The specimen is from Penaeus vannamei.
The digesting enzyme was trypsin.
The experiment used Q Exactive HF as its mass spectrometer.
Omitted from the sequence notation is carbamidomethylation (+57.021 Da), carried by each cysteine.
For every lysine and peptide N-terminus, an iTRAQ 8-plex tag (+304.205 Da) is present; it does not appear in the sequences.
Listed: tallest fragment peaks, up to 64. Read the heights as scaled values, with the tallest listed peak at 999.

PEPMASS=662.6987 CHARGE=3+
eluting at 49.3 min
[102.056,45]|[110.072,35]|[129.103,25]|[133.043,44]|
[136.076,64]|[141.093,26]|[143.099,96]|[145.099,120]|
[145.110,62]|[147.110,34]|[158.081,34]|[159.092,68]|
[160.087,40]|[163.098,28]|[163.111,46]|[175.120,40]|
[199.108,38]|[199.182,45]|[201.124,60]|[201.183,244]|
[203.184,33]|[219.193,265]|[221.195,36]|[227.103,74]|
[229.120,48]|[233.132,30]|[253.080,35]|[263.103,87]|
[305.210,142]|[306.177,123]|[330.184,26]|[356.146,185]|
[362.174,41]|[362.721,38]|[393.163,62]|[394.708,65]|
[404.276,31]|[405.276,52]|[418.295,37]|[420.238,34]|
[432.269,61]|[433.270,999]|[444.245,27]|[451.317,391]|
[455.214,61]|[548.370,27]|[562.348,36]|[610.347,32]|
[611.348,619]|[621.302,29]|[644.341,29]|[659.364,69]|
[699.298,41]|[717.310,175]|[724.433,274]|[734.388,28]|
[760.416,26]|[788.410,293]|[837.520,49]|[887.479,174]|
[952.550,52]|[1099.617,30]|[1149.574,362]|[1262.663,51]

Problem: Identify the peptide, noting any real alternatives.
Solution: QPEEVFDIICK
Match probability: 0.99

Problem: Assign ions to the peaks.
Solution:
  451.317 y1
  611.348 y2
  306.177 y2^2
  724.433 y3
  362.721 y3^2
  837.520 y4
  952.550 y5
  1099.617 y6
  433.270 b1
  659.364 b3
  788.410 b4
  887.479 b5
  1149.574 b7
  1262.663 b8
  405.276 a1
  760.416 a4
  199.108 internal PE-CO
  201.124 internal EV-CO
  227.103 internal PE
  229.120 internal EV
  263.103 internal FD
  356.146 internal PEE
  362.174 internal VFD
  455.214 internal PEEV
  717.310 internal PEEVFD
  102.056 imm. E
  133.043 imm. C(cam)
  305.210 whole tag

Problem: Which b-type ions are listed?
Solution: b1, b3, b4, b5, b7 and b8.